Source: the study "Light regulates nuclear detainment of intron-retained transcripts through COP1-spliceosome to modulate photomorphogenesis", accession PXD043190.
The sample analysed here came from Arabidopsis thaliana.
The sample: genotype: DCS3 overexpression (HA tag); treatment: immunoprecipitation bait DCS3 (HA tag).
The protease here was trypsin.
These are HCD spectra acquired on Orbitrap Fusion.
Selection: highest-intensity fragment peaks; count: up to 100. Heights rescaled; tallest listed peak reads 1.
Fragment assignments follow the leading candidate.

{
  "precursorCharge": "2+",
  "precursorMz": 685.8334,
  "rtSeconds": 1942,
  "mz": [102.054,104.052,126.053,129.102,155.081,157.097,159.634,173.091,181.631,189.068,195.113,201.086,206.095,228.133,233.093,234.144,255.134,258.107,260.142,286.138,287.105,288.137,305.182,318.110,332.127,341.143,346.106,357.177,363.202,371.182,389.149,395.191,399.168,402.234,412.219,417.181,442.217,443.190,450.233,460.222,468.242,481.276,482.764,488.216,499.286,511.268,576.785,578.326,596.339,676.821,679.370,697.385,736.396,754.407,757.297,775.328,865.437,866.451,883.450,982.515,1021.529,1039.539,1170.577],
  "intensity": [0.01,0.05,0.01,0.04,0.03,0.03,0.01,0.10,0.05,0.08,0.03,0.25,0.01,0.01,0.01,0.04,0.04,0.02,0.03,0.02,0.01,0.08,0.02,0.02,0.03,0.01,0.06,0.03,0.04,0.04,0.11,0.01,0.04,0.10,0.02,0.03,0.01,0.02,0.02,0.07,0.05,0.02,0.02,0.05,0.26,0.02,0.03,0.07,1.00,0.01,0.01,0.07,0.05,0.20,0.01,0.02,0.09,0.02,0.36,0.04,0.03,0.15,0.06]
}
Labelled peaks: 234.144 y2 | 305.182 y3 | 402.234 y4 | 499.286 y5 | 596.339 y6 | 697.385 y7 | 754.407 y8 | 883.450 y9 | 982.515 y10 | 1039.539 y11 | 1170.577 y12 | 201.086 b2 | 332.127 b3 | 389.149 b4 | 488.216 b5 | 775.328 b8 | 129.102 y1-18 | 481.276 y5-18 | 578.326 y6-18 | 679.370 y7-18 | 736.396 y8-18 | 865.437 y9-18 | 1021.529 y11-18 | 511.268 y11-18(2+) | 576.785 y12-18(2+) | 173.091 a2 | 460.222 a5 | 676.821 p-18(2+) | 157.097 internal GV | 189.068 internal MG | 195.113 internal PP | 286.138 internal GVE | 288.137 internal MGV | 318.110 internal EMG | 363.202 internal PPPA | 417.181 internal EMGV | 450.233 internal PPPAS | 102.054 E immonium | 104.052 M immonium
Sequence: AEMGVEGTPPPASK
Confidence in the match: 0.99
Not ruled out: -
PTMs: none; Precursor mass error: -1.8 ppm; Share of listed intensity explained: 86%; Cleavages seen: 11 of 13; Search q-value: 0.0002; Measured neutral mass: 1369.652 Da